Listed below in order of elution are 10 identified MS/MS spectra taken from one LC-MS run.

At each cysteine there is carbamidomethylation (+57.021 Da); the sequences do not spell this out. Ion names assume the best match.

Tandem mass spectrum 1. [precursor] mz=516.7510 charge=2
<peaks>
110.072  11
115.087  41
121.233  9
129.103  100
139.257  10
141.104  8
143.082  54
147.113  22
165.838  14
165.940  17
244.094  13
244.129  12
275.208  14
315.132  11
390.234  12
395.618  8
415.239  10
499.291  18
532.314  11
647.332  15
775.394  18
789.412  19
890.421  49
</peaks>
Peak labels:
129.10 y1-H2O
143.08 b2
890.42 y9
115.09 a2
147.11 y1
775.39 y8
647.33 y6
275.21 y2
244.09 ADG internal
244.13 DK internal
390.23 y3
532.31 y5
315.13 b4
First choice: AADGADAADKK [99%]

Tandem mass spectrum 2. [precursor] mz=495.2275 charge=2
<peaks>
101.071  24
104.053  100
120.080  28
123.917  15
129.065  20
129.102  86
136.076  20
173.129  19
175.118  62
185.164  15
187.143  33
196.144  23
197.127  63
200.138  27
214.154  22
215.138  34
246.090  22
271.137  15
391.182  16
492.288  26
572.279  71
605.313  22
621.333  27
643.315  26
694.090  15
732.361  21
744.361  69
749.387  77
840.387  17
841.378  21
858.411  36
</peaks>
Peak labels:
104.05 immonium M
572.28 y4
744.36 y6
175.12 y1
858.41 y7
120.08 immonium F
643.32 y5
246.09 b2
841.38 y7-NH3
136.08 immonium Y
840.39 y7-H2O
First choice: MNTASFYR [99%]

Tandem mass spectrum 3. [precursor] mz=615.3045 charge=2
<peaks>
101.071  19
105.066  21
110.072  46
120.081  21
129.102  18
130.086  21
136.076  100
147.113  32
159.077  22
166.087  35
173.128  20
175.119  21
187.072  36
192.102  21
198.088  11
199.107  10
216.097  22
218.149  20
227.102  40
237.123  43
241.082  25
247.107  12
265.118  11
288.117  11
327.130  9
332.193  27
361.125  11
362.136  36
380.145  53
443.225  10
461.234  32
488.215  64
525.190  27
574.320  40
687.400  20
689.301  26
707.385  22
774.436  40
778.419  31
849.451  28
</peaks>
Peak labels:
574.32 y5
774.44 y7
147.11 y1
461.23 y4
525.19 b5-H2O
332.19 y3
241.08 b2
130.09 y1-NH3
218.15 y2
687.40 y6
101.07 immonium Q
129.10 y1-H2O
443.23 y4-H2O
First choice: [Gln->pyro-Glu]-QESQSLIENAK [99%]

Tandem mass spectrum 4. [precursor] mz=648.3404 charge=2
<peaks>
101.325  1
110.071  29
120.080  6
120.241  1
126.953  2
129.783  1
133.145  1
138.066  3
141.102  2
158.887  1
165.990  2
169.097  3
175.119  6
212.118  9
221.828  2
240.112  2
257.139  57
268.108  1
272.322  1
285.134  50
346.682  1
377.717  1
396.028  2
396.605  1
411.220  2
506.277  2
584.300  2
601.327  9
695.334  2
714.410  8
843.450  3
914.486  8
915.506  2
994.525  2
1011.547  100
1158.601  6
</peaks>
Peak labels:
1011.55 y9
257.14 a2
285.13 b2
110.07 immonium H
601.33 y5
714.41 y6
914.49 y8
175.12 y1
120.08 immonium F
1158.60 y10
169.10 PA internal
843.45 y7
506.28 y9++
411.22 PAEL internal
584.30 y5-NH3
141.10 PA-CO internal
695.33 b6
994.53 y9-NH3
First choice: HFPAELPVTER [99%]

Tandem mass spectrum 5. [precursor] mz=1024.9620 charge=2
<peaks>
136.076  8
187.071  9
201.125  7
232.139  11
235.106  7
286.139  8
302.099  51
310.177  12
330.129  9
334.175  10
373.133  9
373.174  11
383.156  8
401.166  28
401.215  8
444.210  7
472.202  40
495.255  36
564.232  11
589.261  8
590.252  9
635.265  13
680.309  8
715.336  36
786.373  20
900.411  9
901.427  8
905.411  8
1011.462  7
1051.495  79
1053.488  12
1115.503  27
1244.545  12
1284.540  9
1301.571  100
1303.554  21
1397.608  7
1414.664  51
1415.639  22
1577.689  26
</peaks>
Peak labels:
1301.57 y12
302.10 b3
1414.66 y13
472.20 b5
715.34 y6
495.26 y4
401.17 b4
1115.50 y10
786.37 y7
635.27 b6
1244.55 y11
310.18 y2
334.18 VAY internal
900.41 y8
1284.54 y12-NH3
330.13 DDV internal
187.07 b2
383.16 b4-H2O
136.08 immonium Y
286.14 DVA internal
444.21 a5
235.11 AY internal
1011.46 y9-NH3
1397.61 y13-NH3
First choice: ADDVAYIGESQNAGYGQYK [99%]

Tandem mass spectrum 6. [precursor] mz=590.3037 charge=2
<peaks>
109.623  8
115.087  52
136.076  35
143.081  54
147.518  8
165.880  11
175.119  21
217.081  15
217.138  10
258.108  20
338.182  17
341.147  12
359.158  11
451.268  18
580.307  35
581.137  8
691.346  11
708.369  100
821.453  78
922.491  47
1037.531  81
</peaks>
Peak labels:
708.37 y5
1037.53 y8
821.45 y6
143.08 b2
115.09 a2
922.49 y7
580.31 y4
136.08 immonium Y
175.12 y1
258.11 b3
451.27 y3
338.18 y2
217.08 DT internal
341.15 b4-H2O
359.16 b4
691.35 y5-NH3
First choice: AADTLQELYR [99%]

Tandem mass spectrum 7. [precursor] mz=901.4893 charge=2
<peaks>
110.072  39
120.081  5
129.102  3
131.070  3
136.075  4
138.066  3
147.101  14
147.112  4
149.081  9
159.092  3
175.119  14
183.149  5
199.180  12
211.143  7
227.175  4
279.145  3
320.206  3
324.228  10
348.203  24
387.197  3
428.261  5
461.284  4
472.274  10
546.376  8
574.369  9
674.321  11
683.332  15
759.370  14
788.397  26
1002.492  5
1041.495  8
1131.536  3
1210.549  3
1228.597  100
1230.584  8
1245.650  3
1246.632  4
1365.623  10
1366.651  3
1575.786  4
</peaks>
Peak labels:
1228.60 y11
110.07 immonium H
788.40 y14++
348.20 PLH internal
683.33 y12++
175.12 y1
759.37 y6
199.18 a2
674.32 y12-H2O++
324.23 b3
574.37 b5
546.38 a5
211.14 LP internal
1002.49 y9
183.15 LP-CO internal
120.08 immonium F
1575.79 y14
227.18 b2
461.28 LPLH internal
387.20 y3
1131.54 y10
First choice: ILPLHPESGVPFQPDR [90%]

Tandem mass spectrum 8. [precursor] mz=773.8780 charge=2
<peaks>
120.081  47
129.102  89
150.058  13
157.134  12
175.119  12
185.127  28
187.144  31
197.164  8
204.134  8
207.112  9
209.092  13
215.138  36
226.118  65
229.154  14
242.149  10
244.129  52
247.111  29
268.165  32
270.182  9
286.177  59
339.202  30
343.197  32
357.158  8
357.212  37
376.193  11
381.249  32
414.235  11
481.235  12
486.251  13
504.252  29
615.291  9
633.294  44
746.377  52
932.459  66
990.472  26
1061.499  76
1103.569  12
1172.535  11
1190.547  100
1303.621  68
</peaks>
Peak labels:
1190.55 y9
1061.50 y8
1303.62 y10
932.46 y7
226.12 b2-H2O
746.38 y6
244.13 b2
633.29 y5
357.21 b3
339.20 b3-H2O
504.25 y4
486.25 b4
175.12 y1
376.19 y3
1172.54 y9-H2O
615.29 b5
First choice: DKLEEWIEQSNR [99%]

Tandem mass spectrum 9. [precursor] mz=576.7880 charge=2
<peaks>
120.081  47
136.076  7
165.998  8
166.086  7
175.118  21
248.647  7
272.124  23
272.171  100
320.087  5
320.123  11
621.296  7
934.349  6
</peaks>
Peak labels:
272.17 y2
120.08 immonium F
272.12 b3
175.12 y1
320.12 GDF internal
621.30 y5
First choice: VGDFISFDPR [90%]

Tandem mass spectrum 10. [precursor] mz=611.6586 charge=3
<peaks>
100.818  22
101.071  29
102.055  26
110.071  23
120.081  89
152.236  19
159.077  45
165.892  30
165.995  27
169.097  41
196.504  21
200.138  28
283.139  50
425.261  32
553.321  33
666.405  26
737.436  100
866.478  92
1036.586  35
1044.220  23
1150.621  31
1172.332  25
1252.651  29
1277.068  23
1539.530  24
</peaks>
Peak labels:
737.44 y6
866.48 y7
283.14 PAN internal
159.08 a2
169.10 AP internal
1036.59 y9
553.32 y4
425.26 y3
1150.62 y10
101.07 immonium Q
666.41 y5
102.06 immonium E
110.07 immonium H
First choice: DAPANITNGLEAIQHLR [90%]

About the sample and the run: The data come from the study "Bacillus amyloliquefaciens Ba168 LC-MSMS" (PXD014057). In terms of species, the sample is from Bacillus amyloliquefaciens. Shotgun proteomic profiling of the secreted proteins of the biocontrol strain Bacillus amyloliquefaciens Ba168 to identify antimicrobial proteins active against apple blue mold (Penicillium expansum). A single culture supernatant protein sample was analysed; no comparative groups. Experimental condition: strain: Ba168 (CGMCC 6462); material: culture supernatant proteins; medium: inorganic nitrogen medium (glucose, ammonium sulfate); time: 72 h; extract: ammonium sulfate precipitate, tryptic digest. Proteins were subjected to digestion with trypsin. Measurements were performed with Q Exactive as the instrument.